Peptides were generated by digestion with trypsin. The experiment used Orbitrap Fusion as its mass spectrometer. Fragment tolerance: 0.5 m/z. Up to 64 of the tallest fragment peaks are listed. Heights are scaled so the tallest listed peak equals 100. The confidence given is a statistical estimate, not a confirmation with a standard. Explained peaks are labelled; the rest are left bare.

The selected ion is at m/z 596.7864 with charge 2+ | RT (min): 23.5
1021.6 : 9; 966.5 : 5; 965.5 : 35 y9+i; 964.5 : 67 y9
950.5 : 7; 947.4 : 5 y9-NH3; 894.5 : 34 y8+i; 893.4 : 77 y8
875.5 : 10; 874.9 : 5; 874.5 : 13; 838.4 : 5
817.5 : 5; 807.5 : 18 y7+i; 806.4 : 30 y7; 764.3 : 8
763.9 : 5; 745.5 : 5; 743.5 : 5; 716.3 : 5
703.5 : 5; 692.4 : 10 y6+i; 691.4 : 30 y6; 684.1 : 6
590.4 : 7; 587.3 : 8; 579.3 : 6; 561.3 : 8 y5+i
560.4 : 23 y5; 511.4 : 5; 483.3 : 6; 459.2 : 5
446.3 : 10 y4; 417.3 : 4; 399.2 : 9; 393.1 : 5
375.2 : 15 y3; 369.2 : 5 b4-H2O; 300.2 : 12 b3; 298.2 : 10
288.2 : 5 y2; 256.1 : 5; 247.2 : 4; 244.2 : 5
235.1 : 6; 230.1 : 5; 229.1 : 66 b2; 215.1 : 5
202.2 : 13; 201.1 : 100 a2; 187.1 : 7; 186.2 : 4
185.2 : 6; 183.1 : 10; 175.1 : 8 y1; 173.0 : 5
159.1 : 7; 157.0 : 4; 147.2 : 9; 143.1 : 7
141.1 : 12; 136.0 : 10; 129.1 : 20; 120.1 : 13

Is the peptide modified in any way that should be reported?
No, none.

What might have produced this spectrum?
DLASDMNASIR - 0.99

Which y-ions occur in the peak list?
y1, y2, y3, y4, y5, y6, y7, y8 and y9.

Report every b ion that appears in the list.
b2 and b3.

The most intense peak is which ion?
m/z 201.1 corresponds to a2, i.e. the first 2 residues (DL), charge 1+, minus CO.